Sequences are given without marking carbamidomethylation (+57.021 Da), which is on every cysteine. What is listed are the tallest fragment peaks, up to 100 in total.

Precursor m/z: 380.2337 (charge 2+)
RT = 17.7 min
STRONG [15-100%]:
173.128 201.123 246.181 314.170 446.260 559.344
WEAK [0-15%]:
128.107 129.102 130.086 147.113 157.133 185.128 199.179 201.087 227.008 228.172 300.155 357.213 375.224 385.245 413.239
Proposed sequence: VTIAEVK
Estimated probability: 0.99
Lower-ranked matches: -
Mods: none
Error: -1.3 ppm
Bond coverage: 5 of 6
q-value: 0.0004
Protein match: Transcription factor AP-2-delta (TFAP2D, Q7Z6R9)
Neutral mass: 758.453 Da
Residues whose order the peaks leave open: V1-T2
Marked peaks: 129.102: y1-H2O, 130.086: y1-NH3, 147.113: y1, 157.133: int(IA-CO), 173.128: a2, 185.128: int(IA), 201.087: int(AE), 201.123: b2, 228.172: y2-H2O, 246.181: y2, 300.155: int(AEV), 314.170: int(IAE), 357.213: y3-H2O, 375.224: y3, 385.245: b4, 413.239: int(IAEV), 446.260: y4, 559.344: y5

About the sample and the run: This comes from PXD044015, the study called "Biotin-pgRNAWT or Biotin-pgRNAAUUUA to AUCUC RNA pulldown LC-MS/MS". Sample from Homo sapiens. The sample: material: cell lysate; extract: RNA pulldown eluate (biotinylated pgRNA bait). Proteins were proteolysed with trypsin. Spectra were recorded on Orbitrap Exploris 480 using HCD fragmentation.